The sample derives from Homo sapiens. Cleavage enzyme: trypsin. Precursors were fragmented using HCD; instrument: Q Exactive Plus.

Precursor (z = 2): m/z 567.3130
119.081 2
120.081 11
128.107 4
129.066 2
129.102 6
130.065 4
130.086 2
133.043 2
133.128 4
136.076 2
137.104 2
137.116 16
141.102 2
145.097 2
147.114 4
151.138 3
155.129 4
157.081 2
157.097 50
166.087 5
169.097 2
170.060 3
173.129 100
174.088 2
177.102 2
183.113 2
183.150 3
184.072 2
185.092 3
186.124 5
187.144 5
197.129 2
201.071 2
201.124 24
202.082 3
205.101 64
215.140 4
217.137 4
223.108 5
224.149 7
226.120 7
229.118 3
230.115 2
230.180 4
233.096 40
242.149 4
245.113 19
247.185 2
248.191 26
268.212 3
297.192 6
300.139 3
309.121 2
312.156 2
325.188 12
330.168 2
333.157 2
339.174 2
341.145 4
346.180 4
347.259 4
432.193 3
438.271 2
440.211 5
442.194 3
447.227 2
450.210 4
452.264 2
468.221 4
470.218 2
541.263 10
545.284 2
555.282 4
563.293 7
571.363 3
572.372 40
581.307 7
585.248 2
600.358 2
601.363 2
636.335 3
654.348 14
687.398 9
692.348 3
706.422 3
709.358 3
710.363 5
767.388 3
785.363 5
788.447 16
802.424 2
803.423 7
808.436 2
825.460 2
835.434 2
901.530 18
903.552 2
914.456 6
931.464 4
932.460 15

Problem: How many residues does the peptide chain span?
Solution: Residue count: 11.

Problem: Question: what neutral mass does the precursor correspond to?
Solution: 1132.611 Da. Working: subtract the proton mass 1.00728 from the m/z, then multiply by 2.

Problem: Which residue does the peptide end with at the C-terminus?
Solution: Lysine, i.e. K.

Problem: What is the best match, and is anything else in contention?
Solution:
- TMLTDPGAVPK[+4.0251]: 99%

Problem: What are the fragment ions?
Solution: y1 (151.138), y2 (248.191), y3 (347.259), y6 (572.372), y7 (687.398), y8 (788.447), y9 (901.530), b2 (233.096), b3 (346.180), b4 (447.227), y1-H2O (133.128), y2-H2O (230.180), a2 (205.101), int. PGA (226.120), int. LTD-H2O (312.156), int. PGAV (325.188), int. LTD (330.168), int. DPGA (341.145)

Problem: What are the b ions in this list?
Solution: b2, b3 and b4.

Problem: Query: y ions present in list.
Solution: y1, y2, y3, y6, y7, y8 and y9.